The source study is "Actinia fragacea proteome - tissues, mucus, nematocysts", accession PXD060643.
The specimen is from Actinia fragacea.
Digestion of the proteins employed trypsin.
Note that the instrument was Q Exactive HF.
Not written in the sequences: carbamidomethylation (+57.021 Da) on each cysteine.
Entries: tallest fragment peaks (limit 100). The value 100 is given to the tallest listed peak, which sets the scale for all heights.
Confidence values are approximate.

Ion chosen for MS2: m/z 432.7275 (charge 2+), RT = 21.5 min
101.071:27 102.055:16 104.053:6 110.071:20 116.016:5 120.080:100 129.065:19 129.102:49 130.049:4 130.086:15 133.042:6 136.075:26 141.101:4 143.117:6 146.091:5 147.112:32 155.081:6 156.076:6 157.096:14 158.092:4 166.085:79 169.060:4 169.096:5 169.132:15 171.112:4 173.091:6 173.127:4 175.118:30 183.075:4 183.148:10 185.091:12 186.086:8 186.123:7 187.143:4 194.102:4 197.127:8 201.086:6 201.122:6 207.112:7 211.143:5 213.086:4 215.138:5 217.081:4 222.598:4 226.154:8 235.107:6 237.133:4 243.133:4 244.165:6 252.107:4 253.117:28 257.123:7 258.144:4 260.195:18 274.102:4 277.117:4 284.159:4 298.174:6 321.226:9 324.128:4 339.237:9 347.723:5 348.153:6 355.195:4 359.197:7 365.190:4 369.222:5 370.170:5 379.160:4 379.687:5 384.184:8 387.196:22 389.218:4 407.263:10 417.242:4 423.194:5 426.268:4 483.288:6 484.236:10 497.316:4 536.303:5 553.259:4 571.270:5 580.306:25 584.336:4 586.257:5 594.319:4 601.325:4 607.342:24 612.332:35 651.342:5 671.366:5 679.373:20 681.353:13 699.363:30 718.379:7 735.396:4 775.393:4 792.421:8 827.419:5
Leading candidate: KPLSGESF, near certain
Modifications: none; Formula: C39H61N9O13; Mass error: +1.8 ppm; Intensity explained: 36%; Observed mass: 863.440 Da; Residues the ladder does not order: K1-P2
Fragment matches:
mz,ion
120.080,imm(F)
166.085,y_1
612.332,b_6
699.363,b_7
253.117,y_2
102.055,imm(E)
681.353,b_7-H2O
484.236,internal PLSGE
321.226,b_3-H2O
339.237,b_3
226.154,b_2
235.107,y_2-H2O
483.288,b_5
298.174,internal PLS
671.366,a_7
571.270,internal PLSGES
594.319,b_6-H2O
274.102,internal SGE
426.268,b_4
355.195,internal PLSG
258.144,internal LSG
584.336,a_6